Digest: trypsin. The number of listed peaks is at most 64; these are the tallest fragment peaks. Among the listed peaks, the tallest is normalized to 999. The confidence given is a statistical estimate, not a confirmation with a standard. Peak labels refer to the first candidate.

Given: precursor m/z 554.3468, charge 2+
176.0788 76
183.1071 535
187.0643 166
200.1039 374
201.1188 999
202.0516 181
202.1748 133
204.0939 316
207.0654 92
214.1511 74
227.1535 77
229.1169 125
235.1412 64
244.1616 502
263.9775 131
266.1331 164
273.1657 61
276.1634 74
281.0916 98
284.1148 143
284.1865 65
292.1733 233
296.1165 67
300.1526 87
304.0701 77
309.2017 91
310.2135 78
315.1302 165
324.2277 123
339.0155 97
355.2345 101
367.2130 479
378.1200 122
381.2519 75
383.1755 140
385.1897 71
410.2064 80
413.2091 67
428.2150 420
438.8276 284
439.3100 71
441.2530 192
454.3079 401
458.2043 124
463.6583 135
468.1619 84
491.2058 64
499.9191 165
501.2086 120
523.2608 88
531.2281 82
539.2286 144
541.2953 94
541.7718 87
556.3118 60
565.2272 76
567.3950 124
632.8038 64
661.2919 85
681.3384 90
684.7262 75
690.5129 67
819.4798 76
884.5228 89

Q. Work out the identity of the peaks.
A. y2 at 244.1616, y4 at 454.3079, y5 at 567.3950, b2 at 229.1169, b3 at 300.1526, b4 at 428.2150, b5 at 541.2953, b4-H2O at 410.2064

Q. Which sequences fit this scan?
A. IDAQLLPIPK 98%